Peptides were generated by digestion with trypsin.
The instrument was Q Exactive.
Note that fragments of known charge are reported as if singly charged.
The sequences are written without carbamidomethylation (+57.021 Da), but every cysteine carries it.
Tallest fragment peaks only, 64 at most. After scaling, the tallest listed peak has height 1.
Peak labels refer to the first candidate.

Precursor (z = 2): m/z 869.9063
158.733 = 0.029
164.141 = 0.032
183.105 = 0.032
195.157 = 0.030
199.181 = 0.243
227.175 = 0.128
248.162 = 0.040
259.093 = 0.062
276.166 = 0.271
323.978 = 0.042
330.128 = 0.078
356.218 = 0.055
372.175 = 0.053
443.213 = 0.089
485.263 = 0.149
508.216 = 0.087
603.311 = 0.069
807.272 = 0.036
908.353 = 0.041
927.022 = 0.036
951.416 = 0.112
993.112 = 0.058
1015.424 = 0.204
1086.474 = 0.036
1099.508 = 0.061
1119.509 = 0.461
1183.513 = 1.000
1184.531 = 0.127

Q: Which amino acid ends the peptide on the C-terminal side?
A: Arginine (R)

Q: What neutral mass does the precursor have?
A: Using (m/z − 1.00728) × 2, the mass is 1737.798 Da.

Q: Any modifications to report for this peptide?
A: Yes, the peptide carries oxidation on M10.

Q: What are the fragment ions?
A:
y2 276.166
y8 1015.424
y8++ 508.216
y10 1183.513
b2 227.175
b3 356.218
b4 485.263
a2 199.181
int EE 259.093
int EEA 330.128
int IEE 372.175
int IEEA 443.213

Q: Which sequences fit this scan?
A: IIEEAPAPNM(+15.99)EHDTR
Posterior probability: 0.99

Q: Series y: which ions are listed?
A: y2, y8 and y10.

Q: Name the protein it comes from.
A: Methylcrotonoyl-CoA carboxylase subunit alpha, mitochondrial (mccc-1, O45430), residues 255 to 269.

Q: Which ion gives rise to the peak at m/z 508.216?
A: m/z 508.216 is y8++: the last 8 residues (PNMEHDTR), charge 2+.

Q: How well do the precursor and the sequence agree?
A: We calculate m/z 869.9069, so the error is -0.7 ppm.